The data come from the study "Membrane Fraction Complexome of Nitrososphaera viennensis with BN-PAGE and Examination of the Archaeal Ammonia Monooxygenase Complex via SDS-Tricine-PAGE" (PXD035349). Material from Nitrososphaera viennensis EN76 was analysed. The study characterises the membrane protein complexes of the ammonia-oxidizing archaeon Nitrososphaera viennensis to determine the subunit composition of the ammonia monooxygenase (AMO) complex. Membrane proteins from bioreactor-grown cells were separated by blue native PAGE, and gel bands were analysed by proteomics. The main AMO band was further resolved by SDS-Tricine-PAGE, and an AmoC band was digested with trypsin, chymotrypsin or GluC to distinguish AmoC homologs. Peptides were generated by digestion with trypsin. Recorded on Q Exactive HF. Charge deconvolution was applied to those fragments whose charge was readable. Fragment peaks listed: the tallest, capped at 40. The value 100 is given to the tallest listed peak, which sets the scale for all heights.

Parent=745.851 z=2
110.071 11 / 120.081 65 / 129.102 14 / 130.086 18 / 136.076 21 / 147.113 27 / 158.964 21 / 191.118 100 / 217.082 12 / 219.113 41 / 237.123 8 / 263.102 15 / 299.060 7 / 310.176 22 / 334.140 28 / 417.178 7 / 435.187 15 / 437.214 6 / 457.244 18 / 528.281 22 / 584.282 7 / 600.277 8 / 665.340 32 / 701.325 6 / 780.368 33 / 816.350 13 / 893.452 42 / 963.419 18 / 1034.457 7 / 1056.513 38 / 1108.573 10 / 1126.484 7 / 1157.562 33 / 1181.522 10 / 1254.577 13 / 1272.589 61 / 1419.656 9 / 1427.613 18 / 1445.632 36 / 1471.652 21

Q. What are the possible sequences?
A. AFDTYLDHAFYK [0.99]

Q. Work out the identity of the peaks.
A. 147.113 (y1), 310.176 (y2), 457.244 (y3), 528.281 (y4), 665.340 (y5), 780.368 (y6), 893.452 (y7), 1056.513 (y8), 1157.562 (y9), 1272.589 (y10), 1419.656 (y11), 219.113 (b2), 334.140 (b3), 435.187 (b4), 963.419 (b8), 1034.457 (b9), 1181.522 (b10), 129.102 (y1-H2O), 130.086 (y1-NH3), 1254.577 (y10-H2O), 701.325 (y11-H2O^2+), 417.178 (b4-H2O), 191.118 (a2), 217.082 (DT internal), 263.102 (FD internal), 437.214 (LDHA internal), 110.071 (imm(H)), 120.081 (imm(F)), 136.076 (imm(Y))

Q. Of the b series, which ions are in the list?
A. b2, b3, b4, b8, b9 and b10.

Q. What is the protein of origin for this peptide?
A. Archaeal A1A0-type ATP synthase, subunit C (atpC, A0A060HTY0), residues 178 to 189.

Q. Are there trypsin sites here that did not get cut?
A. None were missed.